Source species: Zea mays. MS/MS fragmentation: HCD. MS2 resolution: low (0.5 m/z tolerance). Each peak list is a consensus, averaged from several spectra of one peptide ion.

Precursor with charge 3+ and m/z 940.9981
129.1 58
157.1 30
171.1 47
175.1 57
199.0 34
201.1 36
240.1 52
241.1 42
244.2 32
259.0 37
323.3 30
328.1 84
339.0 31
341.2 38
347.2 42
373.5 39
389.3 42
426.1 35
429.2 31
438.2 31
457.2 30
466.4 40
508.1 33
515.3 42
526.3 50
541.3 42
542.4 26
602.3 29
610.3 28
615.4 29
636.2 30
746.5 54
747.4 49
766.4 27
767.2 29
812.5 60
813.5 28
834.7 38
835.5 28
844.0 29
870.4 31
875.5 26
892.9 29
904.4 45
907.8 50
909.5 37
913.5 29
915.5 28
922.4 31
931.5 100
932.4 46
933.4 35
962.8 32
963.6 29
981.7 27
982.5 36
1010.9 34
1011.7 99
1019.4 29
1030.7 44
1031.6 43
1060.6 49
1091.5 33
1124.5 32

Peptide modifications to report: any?
Yes, this peptide carries phosphorylation on S1, phosphorylation on S7 and phosphorylation on S8.

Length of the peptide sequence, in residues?
Peptide length = 22 residues.

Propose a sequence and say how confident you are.
#1 S(ph)EEEEES(ph)S(ph)EEQEEVGQGYHTIR [confident]

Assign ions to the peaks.
157.1 y1-H2O | 175.1 y1 | 199.0 b2-H3PO4 | 328.1 b3-H3PO4 | 389.3 y3 | 426.1 b3 | 457.2 b4-H3PO4 | 526.3 y4 | 636.2 y11-H2O^2 or y11-NH3^2 | 746.5 y6 | 767.2 b11^2 | 913.5 y8-H2O | 931.5 y8 | 932.4 y8 M+1 | 1030.7 y9

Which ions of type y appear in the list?
y1, y3, y4, y6, y8 and y9.